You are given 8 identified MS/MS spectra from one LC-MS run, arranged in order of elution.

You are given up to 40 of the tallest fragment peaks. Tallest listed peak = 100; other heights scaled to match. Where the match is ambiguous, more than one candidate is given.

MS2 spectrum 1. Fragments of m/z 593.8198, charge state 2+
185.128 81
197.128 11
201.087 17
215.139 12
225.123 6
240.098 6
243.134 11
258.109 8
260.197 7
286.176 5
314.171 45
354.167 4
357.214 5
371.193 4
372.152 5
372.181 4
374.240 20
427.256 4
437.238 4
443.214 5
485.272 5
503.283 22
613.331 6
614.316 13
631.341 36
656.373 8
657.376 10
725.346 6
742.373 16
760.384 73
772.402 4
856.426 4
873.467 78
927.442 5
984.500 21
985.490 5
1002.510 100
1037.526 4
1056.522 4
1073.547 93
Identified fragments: 260.197 -> y2+ +LK; 374.240 -> y3+ +N; 503.283 -> y4+ +E; 631.341 -> y5+ +Q; 760.384 -> y6+ +E; 873.467 -> y7+ +L; 437.238 -> y7++; 1002.510 -> y8+ +E; 1073.547 -> y9+ +A; 185.128 -> b2+ +IA; 314.171 -> b3+ +E; 427.256 -> b4+ +L; 927.442 -> b8+; 357.214 -> y3-NH3+; 485.272 -> y4-H2O+; 613.331 -> y5-H2O+; 614.316 -> y5-NH3+; 742.373 -> y6-H2O+; 372.181 -> y6-NH3++; 984.500 -> y8-H2O+; 985.490 -> y8-NH3+; 1056.522 -> y9-NH3+; 286.176 -> a3+; 201.087 -> internal AE; 215.139 -> internal EL-CO; 225.123 -> internal EL-H2O; 240.098 -> internal EQ-H2O; 243.134 -> internal EL; 258.109 -> internal EQ; 371.193 -> internal LEQ; 372.152 -> internal QEN; 443.214 -> internal AELE
Top candidate: IAELEQENLK
Certainty: 99%
Backbone bonds with an ion: 8 of 9
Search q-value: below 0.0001
Residues the ladder does not order: L9-K10

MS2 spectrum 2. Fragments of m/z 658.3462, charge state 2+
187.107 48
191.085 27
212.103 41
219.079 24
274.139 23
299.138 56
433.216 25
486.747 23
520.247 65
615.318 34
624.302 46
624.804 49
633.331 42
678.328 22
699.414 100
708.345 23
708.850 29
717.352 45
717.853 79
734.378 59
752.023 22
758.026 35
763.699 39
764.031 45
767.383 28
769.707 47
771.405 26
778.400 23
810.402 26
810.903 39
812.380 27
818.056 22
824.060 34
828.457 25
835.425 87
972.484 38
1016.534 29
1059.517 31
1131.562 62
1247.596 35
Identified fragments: 699.414 -> y6+; 828.457 -> y7+ +E; 1016.534 -> y9+ +ST; 1131.562 -> y10+ +D
Top candidate: AIDSTEPSQVIR
Certainty: 90%
Backbone bonds with an ion: 4 of 11
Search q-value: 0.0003
Residues the ladder does not order: A1-I2, S4-T5, P7-R12

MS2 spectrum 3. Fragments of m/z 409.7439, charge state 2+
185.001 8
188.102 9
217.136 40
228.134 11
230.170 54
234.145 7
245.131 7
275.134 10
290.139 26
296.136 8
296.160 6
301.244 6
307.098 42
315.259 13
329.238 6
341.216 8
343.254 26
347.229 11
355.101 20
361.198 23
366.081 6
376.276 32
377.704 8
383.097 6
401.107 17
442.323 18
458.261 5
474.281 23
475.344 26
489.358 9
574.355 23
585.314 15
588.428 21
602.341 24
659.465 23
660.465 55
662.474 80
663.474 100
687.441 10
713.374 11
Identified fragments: 234.145 -> y2+ +SK; 347.229 -> y3+ +L; 574.355 -> y5+ +VQ; 687.441 -> y6+ +L; 245.131 -> b2+ +ML; 458.261 -> y4-NH3+; 217.136 -> a2+
Top candidate: MLVQLSK
Certainty: 90%
Backbone bonds with an ion: 4 of 6
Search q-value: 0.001
Residues the ladder does not order: V3-Q4, S6-K7

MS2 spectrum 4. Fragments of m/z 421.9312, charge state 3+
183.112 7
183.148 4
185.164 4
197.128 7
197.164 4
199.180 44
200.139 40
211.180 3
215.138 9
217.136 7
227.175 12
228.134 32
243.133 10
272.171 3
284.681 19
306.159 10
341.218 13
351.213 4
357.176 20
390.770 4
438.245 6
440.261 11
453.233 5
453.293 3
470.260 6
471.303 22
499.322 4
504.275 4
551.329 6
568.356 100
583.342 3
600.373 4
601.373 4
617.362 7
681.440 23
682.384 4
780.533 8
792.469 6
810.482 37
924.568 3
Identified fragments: 471.303 -> y4+; 568.356 -> y5+ +P; 284.681 -> y5++; 681.440 -> y6+ +I; 810.482 -> y7+ +E; 227.175 -> b2+ +LL; 341.218 -> b3+ +N; 583.342 -> b5+ +IE; 200.139 -> y2-H2O+; 453.293 -> y4-H2O+; 551.329 -> y5-NH3+; 792.469 -> y7-H2O+; 199.180 -> a2+; 215.138 -> internal IE-CO; 228.134 -> internal LN; 243.133 -> internal IE; 351.213 -> internal PPR; 357.176 -> internal NIE; 470.260 -> internal LNIE
Top candidate: LLNIEIPPRAK
Certainty: 99%
Backbone bonds with an ion: 6 of 10
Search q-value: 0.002
Residues the ladder does not order: P8-K11

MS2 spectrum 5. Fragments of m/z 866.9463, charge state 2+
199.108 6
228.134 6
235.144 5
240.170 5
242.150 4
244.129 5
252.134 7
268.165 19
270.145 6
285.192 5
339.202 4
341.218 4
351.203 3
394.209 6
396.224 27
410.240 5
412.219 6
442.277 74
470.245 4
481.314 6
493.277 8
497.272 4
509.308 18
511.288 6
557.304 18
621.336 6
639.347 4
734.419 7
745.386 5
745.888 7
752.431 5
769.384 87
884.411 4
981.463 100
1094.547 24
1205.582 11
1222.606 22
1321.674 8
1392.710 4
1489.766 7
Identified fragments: 442.277 -> y4+; 557.304 -> y5+ +D; 769.384 -> y7+ +PD; 884.411 -> y8+ +D; 981.463 -> y9+ +P; 1094.547 -> y10+ +L; 1222.606 -> y11+ +Q; 1321.674 -> y12+ +V; 1392.710 -> y13+ +A; 1489.766 -> y14+ +P; 745.386 -> y14++; 244.129 -> b3+ +AAT; 412.219 -> b5+ +PA; 511.288 -> b6+ +V; 639.347 -> b7+ +Q; 752.431 -> b8+ +L; 1205.582 -> y11-NH3+; 394.209 -> b5-H2O+; 493.277 -> b6-H2O+; 621.336 -> b7-H2O+; 734.419 -> b8-H2O+; 199.108 -> internal TP; 228.134 -> internal VQ; 242.150 -> internal QL; 252.134 -> internal ATP-H2O; 268.165 -> internal PAV; 270.145 -> internal ATP; 339.202 -> internal QLP; 341.218 -> internal VQL; 396.224 -> internal PAVQ; 509.308 -> internal PAVQL; 745.888 -> y14++ isotope
Top candidate: AATPAVQLPDPDDPVAR
Certainty: 99%
Backbone bonds with an ion: 10 of 16
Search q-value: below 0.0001
Residues the ladder does not order: A1-T3, P11-D12, P14-R17

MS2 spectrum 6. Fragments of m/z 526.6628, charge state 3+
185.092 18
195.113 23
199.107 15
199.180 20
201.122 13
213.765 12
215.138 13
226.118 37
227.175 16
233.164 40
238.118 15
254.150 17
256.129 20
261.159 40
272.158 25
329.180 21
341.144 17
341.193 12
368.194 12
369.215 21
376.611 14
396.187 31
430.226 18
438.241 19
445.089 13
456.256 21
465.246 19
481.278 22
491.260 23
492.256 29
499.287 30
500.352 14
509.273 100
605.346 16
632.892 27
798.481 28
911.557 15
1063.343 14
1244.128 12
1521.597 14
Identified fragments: 798.481 -> y7+; 911.557 -> y8+ +L; 632.892 -> y11++ +PQK; 201.122 -> b2+ +LS
Top candidate: LSLPQKLPLQTLAR
Certainty: 90%
Backbone bonds with an ion: 4 of 13
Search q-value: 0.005
Residues the ladder does not order: L1-S2, P4-K6, P8-R14

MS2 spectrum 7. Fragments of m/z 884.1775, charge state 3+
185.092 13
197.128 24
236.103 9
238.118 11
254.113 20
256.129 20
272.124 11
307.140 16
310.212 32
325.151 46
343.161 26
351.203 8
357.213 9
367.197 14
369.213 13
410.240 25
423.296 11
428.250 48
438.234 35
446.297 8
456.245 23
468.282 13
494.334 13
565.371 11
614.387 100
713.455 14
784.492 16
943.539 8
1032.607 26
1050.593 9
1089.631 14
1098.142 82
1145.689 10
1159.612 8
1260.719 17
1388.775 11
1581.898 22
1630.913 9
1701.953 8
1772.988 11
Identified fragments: 446.297 -> y4+; 614.387 -> y6+ +PA; 713.455 -> y7+ +V; 784.492 -> y8+ +A; 1032.607 -> y10+ +FT; 1145.689 -> y11+ +L; 1260.719 -> y12+ +D; 1388.775 -> y13+ +Q; 1630.913 -> y15+ +NK; 1701.953 -> y16+ +A; 1772.988 -> y17+ +A; 943.539 -> y18++ +I; 1098.142 -> y21++ +PVL; 256.129 -> b3+ +APS; 343.161 -> b4+ +S; 456.245 -> b5+ +I; 1089.631 -> y21-NH3++; 238.118 -> b3-H2O+; 325.151 -> b4-H2O+; 438.234 -> b5-H2O+; 428.250 -> a5+; 185.092 -> internal PS; 197.128 -> internal PV; 254.113 -> internal PSS-H2O; 272.124 -> internal PSS; 310.212 -> internal IPV; 369.213 -> internal TAVP; 423.296 -> internal IPVL; 468.282 -> internal PASLV; 494.334 -> internal PVLIA; 565.371 -> internal PVLIAA
Top candidate: APSSIPVLIAANKQDLFTAVPASLVK
Certainty: 99%
Backbone bonds with an ion: 15 of 25
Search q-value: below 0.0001
Residues the ladder does not order: A1-S3, P6-L8, N12-K13, F17-T18, P21-A22, S23-K26

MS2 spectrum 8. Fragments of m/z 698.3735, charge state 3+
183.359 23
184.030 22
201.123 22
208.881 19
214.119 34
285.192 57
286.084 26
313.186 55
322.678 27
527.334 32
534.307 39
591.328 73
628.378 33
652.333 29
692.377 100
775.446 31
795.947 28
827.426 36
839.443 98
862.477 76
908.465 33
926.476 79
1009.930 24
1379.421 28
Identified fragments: 534.307 -> y4+; 591.328 -> y5+ +G; 692.377 -> y6+ +T; 839.443 -> y7+ +F; 926.476 -> y8+ +S; 214.119 -> b3+ +GVG; 313.186 -> b4+ +V; 827.426 -> b10+; 527.334 -> y5-CH4SO+; 628.378 -> y6-CH4SO+; 775.446 -> y7-CH4SO+; 862.477 -> y8-CH4SO+; 908.465 -> y8-H2O+; 285.192 -> a4+; 201.123 -> internal LS
Top candidate: GVGVVSAADALNLSFTGVM(+15.99)LR
Certainty: 90%
Backbone bonds with an ion: 8 of 20
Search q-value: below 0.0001
Residues the ladder does not order: G1-G3, V5-A10, L11-L13, V18-R21

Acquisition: This sample is of Thermochaetoides thermophila origin. Peptides were generated by digestion with trypsin. Spectra were recorded on Orbitrap Fusion Lumos using HCD fragmentation.